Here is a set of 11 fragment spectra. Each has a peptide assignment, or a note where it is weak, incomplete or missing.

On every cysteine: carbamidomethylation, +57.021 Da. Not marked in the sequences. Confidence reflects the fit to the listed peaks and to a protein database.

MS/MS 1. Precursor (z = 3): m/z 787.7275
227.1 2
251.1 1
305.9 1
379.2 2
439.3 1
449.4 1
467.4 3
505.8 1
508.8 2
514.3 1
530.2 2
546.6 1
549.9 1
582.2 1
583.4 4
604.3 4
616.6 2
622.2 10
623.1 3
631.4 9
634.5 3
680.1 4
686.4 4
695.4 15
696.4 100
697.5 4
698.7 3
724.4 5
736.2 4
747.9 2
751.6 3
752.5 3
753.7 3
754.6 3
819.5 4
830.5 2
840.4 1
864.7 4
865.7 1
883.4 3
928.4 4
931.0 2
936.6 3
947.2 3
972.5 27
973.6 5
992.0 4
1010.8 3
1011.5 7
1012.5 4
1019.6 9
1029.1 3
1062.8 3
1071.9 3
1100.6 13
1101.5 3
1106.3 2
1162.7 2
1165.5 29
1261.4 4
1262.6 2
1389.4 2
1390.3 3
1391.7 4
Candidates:
#1 SYQPQSQQQSVQPQLQSISSL - 90%
Peak assignments: b2 = 251.1, b5 = 604.3, b11-H2O++ = 622.2, b11++ = 631.4, y6 = 634.5, b12-H2O++ = 686.4, b12++ = 695.4, b7 = 819.5, b16++ = 928.4, y9 = 972.5, y9 isotope = 973.6, b18-H2O++ = 1019.6, y10 = 1100.6, y10 isotope = 1101.5, b11 = 1261.4, b11 isotope = 1262.6

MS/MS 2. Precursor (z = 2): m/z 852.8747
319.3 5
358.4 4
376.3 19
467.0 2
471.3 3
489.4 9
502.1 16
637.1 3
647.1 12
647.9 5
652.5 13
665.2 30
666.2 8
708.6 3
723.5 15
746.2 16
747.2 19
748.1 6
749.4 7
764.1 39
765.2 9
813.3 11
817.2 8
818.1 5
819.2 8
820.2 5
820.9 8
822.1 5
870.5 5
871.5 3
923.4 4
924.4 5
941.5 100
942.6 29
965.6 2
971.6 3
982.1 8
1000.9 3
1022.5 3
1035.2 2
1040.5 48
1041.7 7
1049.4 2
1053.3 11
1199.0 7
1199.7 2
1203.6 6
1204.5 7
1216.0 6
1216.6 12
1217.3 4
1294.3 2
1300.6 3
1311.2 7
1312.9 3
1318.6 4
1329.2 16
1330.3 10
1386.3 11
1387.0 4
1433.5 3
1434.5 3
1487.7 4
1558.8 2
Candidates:
#1 (+42.01)-DNDDYVAM(+15.99)AYIGTAK - 75%
#2 something unlisted - 25%
Peak assignments: y3 = 319.3, y4 = 376.3, y5 = 489.4, b4 = 502.1, a5 = 637.1, b5-H2O = 647.1, b5-H2O isotope = 647.9, y6 = 652.5, b5 = 665.2, b5 isotope = 666.2, y7 = 723.5, b6-H2O = 746.2, b6-NH3 = 747.2, b6-NH3 isotope = 748.1, b6 = 764.1, b6 isotope = 765.2, b7-H2O = 817.2, y8 = 870.5, y8 isotope = 871.5, y9-H2O = 923.4, y9-NH3 = 924.4, y9 = 941.5, y9 isotope = 942.6, b8 = 982.1, y10-H2O = 1022.5, b9-H2O = 1035.2, y10 = 1040.5, y10 isotope = 1041.7, b9 = 1053.3, y11 = 1203.6, b10 = 1216.6, y12-H2O = 1300.6, y12 = 1318.6, b12 = 1386.3, b13 = 1487.7

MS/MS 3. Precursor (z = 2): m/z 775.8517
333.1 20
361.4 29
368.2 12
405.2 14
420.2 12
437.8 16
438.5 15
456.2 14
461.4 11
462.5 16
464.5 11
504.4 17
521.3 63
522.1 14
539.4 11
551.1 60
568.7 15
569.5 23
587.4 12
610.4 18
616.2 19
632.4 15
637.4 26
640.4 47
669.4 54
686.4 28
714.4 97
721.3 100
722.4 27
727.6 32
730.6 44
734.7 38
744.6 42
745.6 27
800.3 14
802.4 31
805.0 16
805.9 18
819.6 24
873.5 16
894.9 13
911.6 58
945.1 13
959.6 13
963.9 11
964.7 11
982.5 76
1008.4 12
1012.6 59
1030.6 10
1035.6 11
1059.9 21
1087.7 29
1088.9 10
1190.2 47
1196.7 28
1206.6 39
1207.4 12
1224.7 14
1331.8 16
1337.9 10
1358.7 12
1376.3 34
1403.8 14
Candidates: unidentified

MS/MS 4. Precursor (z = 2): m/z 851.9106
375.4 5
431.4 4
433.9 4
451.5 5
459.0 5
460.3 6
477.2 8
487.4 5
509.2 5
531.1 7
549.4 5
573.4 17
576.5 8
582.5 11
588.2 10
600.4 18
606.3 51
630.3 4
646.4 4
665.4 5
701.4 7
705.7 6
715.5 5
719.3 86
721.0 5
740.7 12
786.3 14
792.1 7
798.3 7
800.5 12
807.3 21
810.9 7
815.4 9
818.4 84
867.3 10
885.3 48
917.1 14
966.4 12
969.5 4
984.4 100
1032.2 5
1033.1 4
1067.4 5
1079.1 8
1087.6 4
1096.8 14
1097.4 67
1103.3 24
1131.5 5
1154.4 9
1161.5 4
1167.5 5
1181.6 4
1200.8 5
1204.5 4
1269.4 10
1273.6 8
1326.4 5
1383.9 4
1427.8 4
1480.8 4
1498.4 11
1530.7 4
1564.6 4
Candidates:
#1 TADAAGLDAVVLGDGTADA - 99%
Peak assignments: y5 = 433.9, a6 = 459.0, y6-H2O = 531.1, y7-H2O = 588.2, b7 = 600.4, y7 = 606.3, y8 = 719.3, b9 = 786.3, y9 = 818.4, b10-H2O = 867.3, b10 = 885.3, y10 = 917.1, b11-H2O = 966.4, b11 = 984.4, b12 = 1097.4, y12 = 1103.3, b13 = 1154.4, b14 = 1269.4, y14 = 1273.6, b17-H2O = 1480.8, b17 = 1498.4, y17 = 1530.7

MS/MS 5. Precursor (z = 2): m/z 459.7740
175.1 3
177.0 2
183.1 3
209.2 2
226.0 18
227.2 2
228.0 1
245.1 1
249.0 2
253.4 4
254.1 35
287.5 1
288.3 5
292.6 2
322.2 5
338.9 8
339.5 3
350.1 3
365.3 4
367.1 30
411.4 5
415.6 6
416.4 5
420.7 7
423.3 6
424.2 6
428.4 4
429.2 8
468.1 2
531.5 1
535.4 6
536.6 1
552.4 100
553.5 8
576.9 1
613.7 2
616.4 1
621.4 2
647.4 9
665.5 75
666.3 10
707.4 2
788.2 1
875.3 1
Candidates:
#1 (+26.02)-NLLTYLR - 85%
#2 something unlisted - 15%
Peak assignments: y1 = 175.1, a2 = 226.0, b2 = 254.1, y2 = 288.3, b3-NH3 = 350.1, b3 = 367.1, y4-NH3 = 535.4, y4 = 552.4, y4 isotope = 553.5, y5-H2O = 647.4, y5 = 665.5, y5 isotope = 666.3

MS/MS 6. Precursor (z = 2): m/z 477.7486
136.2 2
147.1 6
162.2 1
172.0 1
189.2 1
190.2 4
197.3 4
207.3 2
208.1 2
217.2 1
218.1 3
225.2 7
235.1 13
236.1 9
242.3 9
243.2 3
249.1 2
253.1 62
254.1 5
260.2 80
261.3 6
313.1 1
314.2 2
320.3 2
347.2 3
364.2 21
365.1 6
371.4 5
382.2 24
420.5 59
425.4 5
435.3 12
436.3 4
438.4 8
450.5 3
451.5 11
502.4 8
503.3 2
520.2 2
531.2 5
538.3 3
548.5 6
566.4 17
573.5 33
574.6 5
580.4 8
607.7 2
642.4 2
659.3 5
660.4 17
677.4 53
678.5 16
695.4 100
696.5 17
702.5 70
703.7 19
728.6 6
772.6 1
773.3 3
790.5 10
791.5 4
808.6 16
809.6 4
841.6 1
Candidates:
#1 N(+0.98)HEALEIK - 98%
Peak assignments: y1 = 147.1, a2 = 225.2, b2-H2O = 235.1, y2-H2O = 242.3, b2 = 253.1, y2 = 260.2, b3-H2O = 364.2, b3 = 382.2, y7++ = 420.5, b4-H2O = 435.3, y4 = 502.4, y4 isotope = 503.3, a5 = 538.3, b5 = 566.4, y5 = 573.5, y5 isotope = 574.6, b6-H2O = 677.4, b6-H2O isotope = 678.5, b6 = 695.4, b6 isotope = 696.5, y6 = 702.5, y6 isotope = 703.7, b7-H2O = 790.5, b7 = 808.6, b7 isotope = 809.6

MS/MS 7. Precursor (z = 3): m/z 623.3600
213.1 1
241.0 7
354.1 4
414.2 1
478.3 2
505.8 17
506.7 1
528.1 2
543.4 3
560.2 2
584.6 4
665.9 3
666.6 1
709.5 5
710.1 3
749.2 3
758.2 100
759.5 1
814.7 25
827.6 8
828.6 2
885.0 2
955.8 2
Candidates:
#1 (+26.02)-VDIPSYLVKPGQTIGVR - 80%
#2 something unlisted - 20%
Peak assignments: b2 = 241.0, b3 = 354.1, y9++ = 478.3, y14+++ = 505.8, y10++ = 528.1, y15+++ = 543.4, y11++ = 584.6, y12++ = 665.9, y13++ = 709.5, y14-H2O++ = 749.2, y14++ = 758.2, y15++ or b7 = 814.7, y8 = 827.6, y8 isotope = 828.6, y9 = 955.8

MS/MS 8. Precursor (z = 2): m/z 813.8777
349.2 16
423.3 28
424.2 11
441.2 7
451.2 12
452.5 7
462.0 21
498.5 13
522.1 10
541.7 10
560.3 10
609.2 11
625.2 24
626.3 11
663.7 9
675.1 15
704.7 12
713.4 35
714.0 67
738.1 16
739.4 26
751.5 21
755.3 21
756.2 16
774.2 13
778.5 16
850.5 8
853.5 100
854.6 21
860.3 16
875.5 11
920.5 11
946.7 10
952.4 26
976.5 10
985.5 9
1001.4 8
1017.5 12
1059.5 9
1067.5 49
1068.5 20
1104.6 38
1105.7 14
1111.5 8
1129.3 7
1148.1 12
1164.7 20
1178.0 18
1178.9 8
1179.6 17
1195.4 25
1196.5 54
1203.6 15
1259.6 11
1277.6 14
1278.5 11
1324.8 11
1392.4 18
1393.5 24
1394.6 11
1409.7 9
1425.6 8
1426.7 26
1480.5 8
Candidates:
#1 TVTEQ(+0.98)DVNNYLDSK - 95%
Peak assignments: y3 = 349.2, y4 = 462.0, b5 = 560.3, y5 = 625.2, y5 isotope = 626.3, b6 = 675.1, y12++ = 714.0, y6 = 739.4, b7 = 774.2, y7 = 853.5, y7 isotope = 854.6, y8 = 952.4, y9 = 1067.5, y9 isotope = 1068.5, y10 = 1196.5, b12 = 1393.5, b12 isotope = 1394.6, y12-NH3 = 1409.7, y12 = 1426.7, b13 = 1480.5

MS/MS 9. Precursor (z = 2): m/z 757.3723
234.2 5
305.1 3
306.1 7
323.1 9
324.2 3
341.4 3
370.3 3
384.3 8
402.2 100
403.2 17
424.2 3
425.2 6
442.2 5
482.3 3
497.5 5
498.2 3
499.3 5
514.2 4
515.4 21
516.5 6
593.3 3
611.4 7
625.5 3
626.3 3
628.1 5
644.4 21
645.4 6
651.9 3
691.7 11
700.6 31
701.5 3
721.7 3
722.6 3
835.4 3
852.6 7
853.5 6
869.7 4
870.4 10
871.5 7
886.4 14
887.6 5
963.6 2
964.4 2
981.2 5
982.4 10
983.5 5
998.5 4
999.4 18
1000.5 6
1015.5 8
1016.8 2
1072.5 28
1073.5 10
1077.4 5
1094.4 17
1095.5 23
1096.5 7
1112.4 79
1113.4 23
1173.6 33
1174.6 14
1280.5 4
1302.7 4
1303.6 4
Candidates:
#1 NPQ(+0.98)TGEEIEIPASK - 98%
Peak assignments: y2 = 234.2, y3 = 305.1, b3-H2O = 323.1, y4-H2O = 384.3, y4 = 402.2, y4 isotope = 403.2, b4-H2O = 424.2, b4-NH3 = 425.2, b4 = 442.2, b5-NH3 = 482.3, y5-NH3 = 498.2, y5 = 515.4, y5 isotope = 516.5, y6-H2O = 626.3, b6 = 628.1, y6 = 644.4, y6 isotope = 645.4, y12++ = 651.9, y13++ = 700.6, b8 = 870.4, b8 isotope = 871.5, y8 = 886.4, y8 isotope = 887.6, b9-NH3 = 982.4, b9-NH3 isotope = 983.5, y9-NH3 = 998.5, b9 = 999.4, b9 isotope = 1000.5, y9 = 1015.5, y10 = 1072.5, y10 isotope = 1073.5, b10-H2O = 1094.4, b10-NH3 = 1095.5, b10-NH3 isotope = 1096.5, b10 = 1112.4, b10 isotope = 1113.4, y11 = 1173.6, y11 isotope = 1174.6, b12 = 1280.5, y12 = 1302.7, y12 isotope = 1303.6

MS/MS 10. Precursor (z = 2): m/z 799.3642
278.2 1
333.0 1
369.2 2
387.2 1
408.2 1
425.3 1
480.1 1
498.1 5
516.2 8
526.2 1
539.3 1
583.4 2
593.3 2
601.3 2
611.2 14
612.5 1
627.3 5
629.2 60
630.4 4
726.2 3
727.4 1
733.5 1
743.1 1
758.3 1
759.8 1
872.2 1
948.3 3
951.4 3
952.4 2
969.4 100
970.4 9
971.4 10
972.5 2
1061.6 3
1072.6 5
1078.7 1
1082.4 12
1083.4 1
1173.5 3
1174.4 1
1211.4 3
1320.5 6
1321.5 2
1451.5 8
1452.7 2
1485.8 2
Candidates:
#1 ESGLEIPNMTTFMQ - 99%
Peak assignments: b5-H2O = 498.1, b5 = 516.2, a6 = 601.3, b6-H2O = 611.2, y5 = 627.3, b6 = 629.2, b7 = 726.2, b7 isotope = 727.4, y6 = 758.3, y8-H2O = 951.4, y8 = 969.4, y8 isotope = 970.4, b9 = 971.4, b9 isotope = 972.5, b10 = 1072.6, y9 = 1082.4, y9 isotope = 1083.4, b11 = 1173.5, b11 isotope = 1174.4, y10 = 1211.4, b12 = 1320.5, b12 isotope = 1321.5, b13 = 1451.5

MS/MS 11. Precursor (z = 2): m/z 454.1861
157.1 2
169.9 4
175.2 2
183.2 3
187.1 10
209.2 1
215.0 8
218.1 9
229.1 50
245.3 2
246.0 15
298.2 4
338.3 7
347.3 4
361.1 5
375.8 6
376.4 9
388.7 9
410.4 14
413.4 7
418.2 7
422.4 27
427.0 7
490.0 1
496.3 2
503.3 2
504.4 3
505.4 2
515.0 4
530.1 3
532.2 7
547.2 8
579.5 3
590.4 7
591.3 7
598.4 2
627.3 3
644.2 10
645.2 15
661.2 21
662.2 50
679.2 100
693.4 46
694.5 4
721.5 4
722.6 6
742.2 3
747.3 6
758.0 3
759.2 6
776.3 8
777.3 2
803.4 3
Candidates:
#1 NMDGNM(+15.99)PL - 99%
Peak assignments: a2 = 218.1, y2 = 229.1, b2 = 246.0, b3 = 361.1, y3 = 376.4, b4 = 418.2, y5-NH3 = 530.1, b5 = 532.2, y5 = 547.2, y6-H2O = 644.2, y6-NH3 = 645.2, b6-H2O = 661.2, y6 = 662.2, b6 = 679.2, b7-NH3 = 759.2

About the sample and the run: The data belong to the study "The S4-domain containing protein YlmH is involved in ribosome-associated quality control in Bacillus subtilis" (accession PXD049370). Biological source: Bacillus subtilis subsp. subtilis str. 168. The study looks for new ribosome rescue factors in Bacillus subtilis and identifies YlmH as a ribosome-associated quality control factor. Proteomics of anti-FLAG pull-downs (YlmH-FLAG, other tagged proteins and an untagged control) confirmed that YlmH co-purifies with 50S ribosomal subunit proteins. Protease used: trypsin. The instrument used was Q Exactive Plus. Fragment m/z values are accurate only to about 0.5.